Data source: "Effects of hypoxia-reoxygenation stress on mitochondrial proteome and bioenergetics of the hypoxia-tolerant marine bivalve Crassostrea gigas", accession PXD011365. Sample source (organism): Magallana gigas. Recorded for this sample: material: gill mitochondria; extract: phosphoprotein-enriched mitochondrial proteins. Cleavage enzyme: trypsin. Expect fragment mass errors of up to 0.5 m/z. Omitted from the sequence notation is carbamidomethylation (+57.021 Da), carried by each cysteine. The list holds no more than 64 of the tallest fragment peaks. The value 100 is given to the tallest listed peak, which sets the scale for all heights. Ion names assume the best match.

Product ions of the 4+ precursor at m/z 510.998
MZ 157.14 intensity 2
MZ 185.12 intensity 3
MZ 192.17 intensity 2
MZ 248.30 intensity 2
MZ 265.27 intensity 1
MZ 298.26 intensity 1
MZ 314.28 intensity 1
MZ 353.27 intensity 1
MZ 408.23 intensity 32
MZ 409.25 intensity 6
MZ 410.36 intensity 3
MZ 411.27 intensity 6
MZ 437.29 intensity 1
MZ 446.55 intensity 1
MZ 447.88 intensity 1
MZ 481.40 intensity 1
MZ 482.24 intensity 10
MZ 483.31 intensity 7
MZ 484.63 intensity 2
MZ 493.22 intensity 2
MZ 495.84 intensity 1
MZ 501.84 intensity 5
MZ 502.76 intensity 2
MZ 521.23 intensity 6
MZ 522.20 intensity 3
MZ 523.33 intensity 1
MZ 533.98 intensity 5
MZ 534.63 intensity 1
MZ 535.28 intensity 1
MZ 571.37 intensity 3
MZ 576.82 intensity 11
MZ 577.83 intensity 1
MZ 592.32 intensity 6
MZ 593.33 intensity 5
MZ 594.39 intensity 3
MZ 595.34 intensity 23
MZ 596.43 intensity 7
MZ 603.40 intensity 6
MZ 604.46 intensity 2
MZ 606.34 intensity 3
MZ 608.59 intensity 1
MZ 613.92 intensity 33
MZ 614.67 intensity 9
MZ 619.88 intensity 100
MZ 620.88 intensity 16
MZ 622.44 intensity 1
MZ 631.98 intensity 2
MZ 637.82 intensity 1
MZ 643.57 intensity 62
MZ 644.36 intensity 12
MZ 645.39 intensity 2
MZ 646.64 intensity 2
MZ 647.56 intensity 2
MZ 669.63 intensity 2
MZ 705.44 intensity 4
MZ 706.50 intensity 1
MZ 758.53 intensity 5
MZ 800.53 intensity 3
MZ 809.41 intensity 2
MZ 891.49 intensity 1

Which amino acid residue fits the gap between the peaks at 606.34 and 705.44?
A gap of 99.10 fits valine (V), residue mass 99.07.

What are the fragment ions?
- 185.12: b2
- 576.82: y14(3+)
- 603.40: b10(2+)
- 606.34: y5
- 619.88: y15(3+)
- 643.57: y16(3+)
- 705.44: y6
- 706.50: y6 13C
- 800.53: y13(2+)

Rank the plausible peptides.
LAEQAERYDEMVEAMKK (99%)

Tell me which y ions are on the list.
y5, y6, y13, y14, y15 and y16.

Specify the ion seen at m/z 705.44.
m/z 705.44 is due to y6, that is, the last 6 residues (VEAMKK), charge 1+.

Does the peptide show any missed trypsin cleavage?
2 found, after R7 and K16.